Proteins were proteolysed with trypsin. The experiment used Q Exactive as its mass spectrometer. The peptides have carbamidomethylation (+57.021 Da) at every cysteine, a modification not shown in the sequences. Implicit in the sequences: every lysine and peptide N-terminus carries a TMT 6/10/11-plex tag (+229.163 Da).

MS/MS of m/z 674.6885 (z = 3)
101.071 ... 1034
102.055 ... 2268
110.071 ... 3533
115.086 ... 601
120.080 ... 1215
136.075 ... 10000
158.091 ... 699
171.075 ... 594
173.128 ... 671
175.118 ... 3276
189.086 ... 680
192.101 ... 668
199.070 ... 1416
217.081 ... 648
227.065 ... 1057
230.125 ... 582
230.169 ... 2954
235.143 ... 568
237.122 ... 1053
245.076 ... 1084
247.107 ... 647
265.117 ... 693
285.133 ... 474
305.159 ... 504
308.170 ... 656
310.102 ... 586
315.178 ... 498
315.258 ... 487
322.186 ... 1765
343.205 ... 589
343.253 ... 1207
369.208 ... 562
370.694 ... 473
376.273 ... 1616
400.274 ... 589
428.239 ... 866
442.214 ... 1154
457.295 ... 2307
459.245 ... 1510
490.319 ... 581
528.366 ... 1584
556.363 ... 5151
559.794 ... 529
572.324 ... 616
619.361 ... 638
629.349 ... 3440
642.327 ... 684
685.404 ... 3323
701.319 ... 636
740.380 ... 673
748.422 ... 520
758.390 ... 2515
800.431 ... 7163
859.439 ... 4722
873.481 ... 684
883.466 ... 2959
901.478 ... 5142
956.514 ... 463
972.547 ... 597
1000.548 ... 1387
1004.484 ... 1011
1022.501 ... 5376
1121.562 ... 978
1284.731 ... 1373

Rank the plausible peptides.
IGGVQ[+0.9840]DTVYTEGLHFR (99%)

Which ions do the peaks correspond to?
136.075 (Y immonium) | 800.431 (b6) | 1022.501 (y8) | 556.363 (b4) | 901.478 (b7) | 859.439 (y7) | 110.071 (H immonium) | 629.349 (y5) | 685.404 (b5) | 175.118 (y1) | 883.466 (b7-H2O) | 230.169 (tag ion) | 758.390 (y6) | 457.295 (b3) | 102.055 (E immonium) | 322.186 (y2) | 528.366 (a4) | 459.245 (y3) | 199.070 (internal DT-H2O) | 1000.548 (b8) | 120.080 (F immonium) | 343.253 (b1) | 442.214 (y3-NH3) | 245.076 (internal Q[+0.9840]D) | 237.122 (internal YT-CO) | 1004.484 (y8-H2O) | 1121.562 (y9) | 158.091 (y1-NH3) | 265.117 (internal YT) | 873.481 (a7) | 189.086 (internal DT-CO) | 740.380 (y6-H2O) | 308.170 (internal GLH) | 217.081 (internal DT) | 247.107 (internal YT-H2O) | 572.324 (y4) | 972.547 (a8) | 400.274 (b2) | 230.125 (y3(2+)) | 305.159 (y2-NH3) | 315.178 (y5(2+)) | 315.258 (a1) | 285.133 (internal HF) | 370.694 (y6-H2O(2+))